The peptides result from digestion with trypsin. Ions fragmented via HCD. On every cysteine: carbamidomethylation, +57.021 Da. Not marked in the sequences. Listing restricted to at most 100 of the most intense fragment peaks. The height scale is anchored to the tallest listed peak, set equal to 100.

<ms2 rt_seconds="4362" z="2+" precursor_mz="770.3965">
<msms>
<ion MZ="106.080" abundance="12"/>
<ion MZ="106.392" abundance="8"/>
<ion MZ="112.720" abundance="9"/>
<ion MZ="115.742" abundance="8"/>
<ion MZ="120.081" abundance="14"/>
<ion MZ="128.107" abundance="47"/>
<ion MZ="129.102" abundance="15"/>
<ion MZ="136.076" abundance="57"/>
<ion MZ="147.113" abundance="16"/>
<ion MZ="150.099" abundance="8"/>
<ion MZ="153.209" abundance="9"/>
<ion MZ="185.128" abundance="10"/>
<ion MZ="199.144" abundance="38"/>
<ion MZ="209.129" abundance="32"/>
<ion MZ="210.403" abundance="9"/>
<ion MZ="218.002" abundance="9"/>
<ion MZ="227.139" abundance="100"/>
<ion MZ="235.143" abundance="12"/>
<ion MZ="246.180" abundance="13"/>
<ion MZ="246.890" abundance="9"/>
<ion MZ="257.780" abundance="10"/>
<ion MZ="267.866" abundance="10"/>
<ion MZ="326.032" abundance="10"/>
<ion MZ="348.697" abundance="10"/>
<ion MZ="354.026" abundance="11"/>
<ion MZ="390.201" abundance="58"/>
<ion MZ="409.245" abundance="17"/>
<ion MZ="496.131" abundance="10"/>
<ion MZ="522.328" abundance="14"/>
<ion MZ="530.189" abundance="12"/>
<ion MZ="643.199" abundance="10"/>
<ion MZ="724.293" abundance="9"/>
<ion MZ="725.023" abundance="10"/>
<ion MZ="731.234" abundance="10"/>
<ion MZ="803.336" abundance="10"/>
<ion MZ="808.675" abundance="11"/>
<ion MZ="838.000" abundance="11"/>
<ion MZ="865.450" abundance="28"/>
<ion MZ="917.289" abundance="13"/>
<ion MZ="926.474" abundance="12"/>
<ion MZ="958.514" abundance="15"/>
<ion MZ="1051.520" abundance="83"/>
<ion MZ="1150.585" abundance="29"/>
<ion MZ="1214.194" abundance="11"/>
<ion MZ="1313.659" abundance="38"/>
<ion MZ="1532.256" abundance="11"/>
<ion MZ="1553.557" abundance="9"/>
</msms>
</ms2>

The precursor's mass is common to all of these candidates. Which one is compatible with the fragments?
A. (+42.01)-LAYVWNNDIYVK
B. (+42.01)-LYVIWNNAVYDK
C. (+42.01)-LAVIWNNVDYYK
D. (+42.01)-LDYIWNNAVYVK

Candidate A: (+42.01)-LAYVWNNDIYVK. Looking at matched b and y ions, we get 10 for A, 1 for B, 3 for C and 3 for D.

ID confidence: almost certain, 99%
Fragment assignments: 128.107 a(1), 129.102 y(1)-18, 136.076 immonium Y, 147.113 y(1), 199.144 a(2), 209.129 b(2)-18, 227.139 b(2), 246.180 y(2), 390.201 b(3), 409.245 y(3), 522.328 y(4), 865.450 y(7), 1051.520 y(8), 1150.585 y(9), 1313.659 y(10)